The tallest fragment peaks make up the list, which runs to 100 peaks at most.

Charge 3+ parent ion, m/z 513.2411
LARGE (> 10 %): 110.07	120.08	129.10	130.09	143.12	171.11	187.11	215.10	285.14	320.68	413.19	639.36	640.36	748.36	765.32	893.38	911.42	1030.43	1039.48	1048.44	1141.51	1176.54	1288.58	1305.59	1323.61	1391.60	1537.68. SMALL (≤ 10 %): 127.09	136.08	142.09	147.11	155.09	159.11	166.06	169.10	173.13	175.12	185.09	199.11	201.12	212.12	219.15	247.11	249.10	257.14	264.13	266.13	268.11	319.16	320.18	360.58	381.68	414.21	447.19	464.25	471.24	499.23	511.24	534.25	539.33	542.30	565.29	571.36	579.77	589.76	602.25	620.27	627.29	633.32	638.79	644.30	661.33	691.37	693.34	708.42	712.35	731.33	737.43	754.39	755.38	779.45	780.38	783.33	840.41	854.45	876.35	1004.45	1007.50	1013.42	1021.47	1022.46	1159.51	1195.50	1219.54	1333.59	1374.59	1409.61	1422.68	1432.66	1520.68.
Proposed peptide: DVFHQYSGREGDK (confidence 0.99)
Chemical formula: C66H96N20O23
Error: +3.7 ppm
Bonds covered: 10 of 12
Organism: Homo sapiens
Observed mass: 1536.701 Da
Order not shown by the fragments: G8-E10
Peak labels: y1 +K 147.11, y3 +GD 319.16, y6 +GRE 661.33, y7 +S 748.36, y8 +Y 911.42, y9 +Q 1039.48, y10 +H 1176.54, y11 +F 1323.61, y12 +V 1422.68, b2 +DV 215.10, b4 +FH 499.23, b5 +Q 627.29, b10 1219.54, b11^2+ +G 638.79, b12 +D 1391.60, y1-H2O 129.10, y1-NH3 130.09, y6-NH3 644.30, y7-NH3 731.33, y9-H2O 1021.47, y9-NH3 1022.46, y9-H2O^2+ 511.24, y10-NH3 1159.51, y10-H2O^2+ 579.77, y11-H2O 1305.59, b12-NH3 1374.59, a2 187.11, a4 471.24, internal-FH-CO 257.14, internal-HQ 266.13, internal-FH 285.14, internal-FHQ 413.19, immonium H 110.07, immonium F 120.08, immonium Y 136.08

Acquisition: The sample material stems from Homo sapiens. Sample conditions: extract: MHC class I immunoprecipitated peptides. Data were acquired on peptides that had not been treated with a protease. The measurements were made on orbitrap.